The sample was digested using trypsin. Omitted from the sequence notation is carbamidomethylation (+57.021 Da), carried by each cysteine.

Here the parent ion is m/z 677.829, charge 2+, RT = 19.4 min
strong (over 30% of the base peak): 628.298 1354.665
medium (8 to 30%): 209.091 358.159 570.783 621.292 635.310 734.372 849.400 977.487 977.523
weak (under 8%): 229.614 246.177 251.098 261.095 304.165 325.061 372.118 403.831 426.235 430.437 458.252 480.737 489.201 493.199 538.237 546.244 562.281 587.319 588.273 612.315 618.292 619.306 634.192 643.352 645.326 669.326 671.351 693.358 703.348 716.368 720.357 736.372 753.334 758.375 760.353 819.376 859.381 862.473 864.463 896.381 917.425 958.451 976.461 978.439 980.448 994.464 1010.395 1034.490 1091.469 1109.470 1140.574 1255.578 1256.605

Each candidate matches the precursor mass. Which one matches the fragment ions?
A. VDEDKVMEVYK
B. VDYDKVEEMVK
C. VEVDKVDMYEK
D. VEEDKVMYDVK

Answer: B
Looking at matched b and y ions, we get 5 for A, 15 for B, 2 for C and 6 for D.

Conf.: 99%
Matched peaks: y2 +VK at 246.177; y5 +EEM at 635.310; y6 +V at 734.372; y7 +K at 862.473; y8 +D at 977.487; y9 +Y at 1140.574; y9^2 at 570.783; y10 +D at 1255.578; y10^2 at 628.298; b4 at 493.199; b5 +K at 621.292; b6 +V at 720.357; b7 +E at 849.400; b8 +E at 978.439; b9 +M at 1109.470; y5-17 at 618.292; y6-18 at 716.368; y8-17^2 at 480.737; y9-17^2 at 562.281; b9-18 at 1091.469; b9-18^2 at 546.244; p-17^2 at 669.326; p at 1354.665; internal-VEE at 358.159; internal-VEEM at 489.201